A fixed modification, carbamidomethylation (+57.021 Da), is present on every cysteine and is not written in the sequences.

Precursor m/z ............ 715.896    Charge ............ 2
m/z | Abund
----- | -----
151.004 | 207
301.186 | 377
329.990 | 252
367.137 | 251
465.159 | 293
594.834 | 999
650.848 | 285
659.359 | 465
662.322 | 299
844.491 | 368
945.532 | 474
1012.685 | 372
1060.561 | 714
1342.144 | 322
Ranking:
  IEKDTAEILSGVR - 90%
Calculated mass: 1429.7777 Da; Matched intensity: 58%; Backbone bonds with an ion: 5 of 12; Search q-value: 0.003; Source protein: Chorismate synthase (aroC, O66493); Residues: 56-68; Species: Aquifex aeolicus; Neutral mass: 1429.777 Da
Ion assignments:
  594.834 y11++
  650.848 y12-NH3++
  659.359 y12++
  844.491 y8
  945.532 y9
  1060.561 y10

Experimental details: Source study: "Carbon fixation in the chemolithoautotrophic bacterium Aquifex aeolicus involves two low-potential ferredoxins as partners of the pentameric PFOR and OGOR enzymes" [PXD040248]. Taxonomy: Aquifex aeolicus. Recorded for this sample: strain: VF5; material: cells; medium: SME mineral medium with H2/CO2 and thiosulfate; time: late exponential phase; extract: soluble fraction. The digesting enzyme was trypsin. Fragmentation by HCD; spectra measured on Q Exactive.